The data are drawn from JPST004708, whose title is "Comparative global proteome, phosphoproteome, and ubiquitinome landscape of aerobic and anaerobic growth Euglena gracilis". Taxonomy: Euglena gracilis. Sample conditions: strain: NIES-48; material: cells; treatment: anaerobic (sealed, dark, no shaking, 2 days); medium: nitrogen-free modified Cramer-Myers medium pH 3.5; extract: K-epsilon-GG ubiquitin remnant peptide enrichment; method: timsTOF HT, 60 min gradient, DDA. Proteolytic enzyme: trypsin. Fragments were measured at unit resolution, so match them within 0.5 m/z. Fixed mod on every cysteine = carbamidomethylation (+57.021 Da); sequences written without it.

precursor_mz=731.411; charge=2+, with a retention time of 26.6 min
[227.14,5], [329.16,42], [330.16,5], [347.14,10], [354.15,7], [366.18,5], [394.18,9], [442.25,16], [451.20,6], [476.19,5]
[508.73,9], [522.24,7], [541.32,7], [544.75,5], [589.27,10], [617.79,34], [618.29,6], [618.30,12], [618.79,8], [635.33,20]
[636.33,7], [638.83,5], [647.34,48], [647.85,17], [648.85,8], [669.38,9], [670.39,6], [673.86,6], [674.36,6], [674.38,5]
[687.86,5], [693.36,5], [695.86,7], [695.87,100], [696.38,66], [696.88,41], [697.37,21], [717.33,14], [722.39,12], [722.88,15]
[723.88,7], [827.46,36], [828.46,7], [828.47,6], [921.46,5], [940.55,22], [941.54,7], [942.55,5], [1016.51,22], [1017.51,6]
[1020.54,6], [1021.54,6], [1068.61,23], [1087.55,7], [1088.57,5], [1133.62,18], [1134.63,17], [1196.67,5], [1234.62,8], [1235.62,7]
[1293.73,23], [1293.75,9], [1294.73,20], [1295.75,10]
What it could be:
1) APPQQLGTQVLPGR - 0.99
Formula: C64H108N20O19 | Share of listed intensity explained: 49% | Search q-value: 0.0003
Fragment assignments: y13^2 at 695.87; y12^2 at 647.34; y3 at 329.16; y8 at 827.46; y10 at 1068.61; y12 at 1293.73; y9 at 940.55; b6 at 635.33; b11 at 1133.62; y4 at 442.25; p-H2O^2 at 722.39; b6-NH3 at 618.30; b4 at 394.18; y6 at 669.38; b5 at 522.24; y9+i at 941.54; b6+i at 636.33; y5 at 541.32; y8+i at 828.46; b10 at 1020.54; b7-H2O at 674.36; y11 at 1196.67; b9 at 921.46; a4 at 366.18